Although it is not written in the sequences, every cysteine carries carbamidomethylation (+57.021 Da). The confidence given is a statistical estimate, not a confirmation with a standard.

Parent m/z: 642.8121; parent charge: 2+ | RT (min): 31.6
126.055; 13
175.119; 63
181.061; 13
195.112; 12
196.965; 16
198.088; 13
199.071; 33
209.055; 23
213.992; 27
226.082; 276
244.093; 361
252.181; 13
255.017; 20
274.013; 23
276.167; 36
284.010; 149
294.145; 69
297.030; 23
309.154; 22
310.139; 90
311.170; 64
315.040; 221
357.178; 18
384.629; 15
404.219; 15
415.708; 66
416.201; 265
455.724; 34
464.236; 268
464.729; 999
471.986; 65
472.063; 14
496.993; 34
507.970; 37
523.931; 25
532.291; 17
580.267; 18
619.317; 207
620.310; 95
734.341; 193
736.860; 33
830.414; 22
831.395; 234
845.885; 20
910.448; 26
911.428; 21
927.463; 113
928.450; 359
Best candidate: ENIPPN(deam)SQQTR, 0.98
PTMs: deamidation on N6
Formula: C52H85N17O21
Calculated mass: 1283.6106 Da
Source protein: Centrosome and spindle pole-associated protein 1 (CSPP1, Q1MSJ5)
Position in protein: 89-99
Taxon: Homo sapiens
Peak assignments:
m/z 175.119: y1
m/z 195.112: internal PP
m/z 226.082: b2-H2O
m/z 244.093: b2
m/z 276.167: y2
m/z 310.139: internal PPN(deam)
m/z 357.178: b3
m/z 404.219: y3
m/z 416.201: y7(2+)
m/z 455.724: y8-H2O(2+)
m/z 464.729: y8(2+)
m/z 532.291: y4
m/z 619.317: y5
m/z 734.341: y6
m/z 831.395: y7
m/z 910.448: y8-H2O
m/z 911.428: y8-NH3
m/z 928.450: y8

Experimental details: Biological source: Homo sapiens. Digestion protease: trypsin. Spectra were acquired by HCD fragmentation.